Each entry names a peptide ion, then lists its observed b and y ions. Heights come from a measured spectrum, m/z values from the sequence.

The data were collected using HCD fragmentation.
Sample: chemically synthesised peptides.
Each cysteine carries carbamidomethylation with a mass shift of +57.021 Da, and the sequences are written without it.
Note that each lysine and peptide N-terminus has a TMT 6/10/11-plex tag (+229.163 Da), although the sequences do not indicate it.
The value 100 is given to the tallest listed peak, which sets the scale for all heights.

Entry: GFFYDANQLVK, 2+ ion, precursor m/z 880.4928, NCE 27
287.192 / 16.0 b(1)+
376.276 / 100.0 y(1)+
434.260 / 28.0 b(2)+
475.344 / 32.0 y(2)+
581.328 / 23.0 b(3)+
588.428 / 15.0 y(3)+
744.392 / 11.0 b(4)+
830.530 / 6.0 y(5)+
859.419 / 38.0 b(5)+
901.567 / 28.0 y(6)+
930.456 / 5.0 b(6)+
1016.594 / 5.0 y(7)+
1044.499 / 4.0 b(7)+
1172.557 / 5.0 b(8)+
1179.657 / 4.0 y(8)+
1285.641 / 2.0 b(9)+

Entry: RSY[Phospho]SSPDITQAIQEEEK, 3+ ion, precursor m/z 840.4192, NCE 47
193.639 / 2.0 b(1)++
237.155 / 2.0 b(2)++
358.670 / 4.0 b(3)++
376.276 / 46.0 y(1)+
386.271 / 11.0 b(1)+
402.186 / 3.0 b(4)++
445.702 / 13.0 b(5)++
494.229 / 3.0 b(6)++
505.318 / 20.0 y(2)+
551.742 / 100.0 b(7)++
608.284 / 6.0 b(8)++
634.361 / 13.0 y(3)+
658.808 / 2.0 b(9)++
716.333 / 2.0 b(3)+
763.404 / 11.0 y(4)+
803.365 / 3.0 b(4)+
890.397 / 6.0 b(5)+
891.462 / 7.0 y(5)+
1102.477 / 28.0 b(7)+

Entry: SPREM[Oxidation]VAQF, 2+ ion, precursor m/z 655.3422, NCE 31
166.086 / 14.7 y(1)+
294.145 / 17.3 y(2)+
317.202 / 34.7 b(1)+
350.203 / 16.0 b(4)++
365.182 / 8.0 y(3)+
414.255 / 97.3 b(2)+
423.721 / 13.3 b(5)++
473.255 / 8.0 b(6)++
508.773 / 29.3 b(7)++
570.356 / 6.7 b(3)+
572.803 / 100.0 b(8)++
699.399 / 6.7 b(4)+
846.434 / 4.0 b(5)+
945.503 / 5.3 b(6)+
993.482 / 22.7 y(8)+
1016.540 / 33.3 b(7)+
1144.598 / 5.3 b(8)+

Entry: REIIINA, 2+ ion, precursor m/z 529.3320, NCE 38
204.098 / 44.0 y(2)+
317.182 / 6.0 y(3)+
371.245 / 100.0 b(4)++
386.271 / 8.0 b(1)+
427.787 / 78.0 b(5)++
484.808 / 100.0 b(6)++
515.314 / 9.0 b(2)+
628.398 / 24.0 b(3)+
741.482 / 59.0 b(4)+
854.566 / 19.0 b(5)+
968.609 / 3.0 b(6)+

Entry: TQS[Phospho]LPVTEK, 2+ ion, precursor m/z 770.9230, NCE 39
331.218 / 53.0 b(1)+
376.276 / 76.0 y(1)+
458.289 / 3.0 y(6)++
459.276 / 43.0 b(2)+
505.318 / 28.0 y(2)+
606.366 / 55.0 y(3)+
705.434 / 9.0 y(4)+
802.487 / 100.0 y(5)+
915.571 / 14.0 y(6)+

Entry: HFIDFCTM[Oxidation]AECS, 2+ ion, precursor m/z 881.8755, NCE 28
266.081 / 94.0 y(2)+
367.229 / 17.0 b(1)+
395.123 / 10.0 y(3)+
514.298 / 15.0 b(2)+
525.257 / 23.0 b(6)++
575.781 / 24.0 b(7)++
627.382 / 26.0 b(3)+
649.299 / 76.0 b(8)++
684.818 / 67.0 b(9)++
742.409 / 51.0 b(4)+
749.339 / 100.0 b(10)++
829.354 / 34.0 b(11)++
889.477 / 36.0 b(5)+
1049.508 / 31.0 b(6)+
1150.555 / 18.0 b(7)+
1297.591 / 27.0 b(8)+
1368.628 / 20.0 b(9)+
1497.670 / 27.0 b(10)+

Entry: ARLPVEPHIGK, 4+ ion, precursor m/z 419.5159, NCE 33
229.158 / 5.0 b(2)++
273.694 / 3.0 y(3)++
285.700 / 2.0 b(3)++
334.226 / 2.0 b(4)++
342.224 / 9.0 y(4)++
376.276 / 8.0 y(1)+
377.228 / 7.0 b(8)+++
383.760 / 12.0 b(5)++
390.750 / 12.0 y(5)++
433.297 / 100.0 y(2)+
448.282 / 65.0 b(6)++
496.808 / 56.0 b(7)++
546.381 / 36.0 y(3)+
565.338 / 45.0 b(8)++
683.440 / 2.0 y(4)+
895.556 / 4.0 b(6)+
992.609 / 1.0 b(7)+

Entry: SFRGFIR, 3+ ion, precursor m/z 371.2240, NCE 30
175.119 / 75.0 y(1)+
218.139 / 5.0 y(3)++
246.650 / 1.0 y(4)++
288.203 / 33.0 y(2)+
310.690 / 26.0 b(3)++
317.202 / 48.0 b(1)+
324.701 / 5.0 y(5)++
339.200 / 18.0 b(4)++
398.235 / 14.0 y(6)++
412.734 / 51.0 b(5)++
435.271 / 22.0 y(3)+
464.271 / 38.0 b(2)+
469.276 / 30.0 b(6)++
492.293 / 100.0 y(4)+
824.462 / 4.0 b(5)+

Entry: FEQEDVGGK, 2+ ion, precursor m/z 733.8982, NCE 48
376.276 / 30.0 y(1)+
377.239 / 100.0 b(1)+
433.297 / 24.0 y(2)+
490.319 / 53.0 y(3)+
506.281 / 79.0 b(2)+
589.387 / 32.0 y(4)+
634.340 / 26.0 b(3)+
704.414 / 9.0 y(5)+
763.382 / 14.0 b(4)+
833.457 / 3.0 y(6)+
878.409 / 55.0 b(5)+
977.478 / 2.0 b(6)+
1034.499 / 2.0 b(7)+
1090.558 / 1.0 y(8)+
1091.521 / 1.0 b(8)+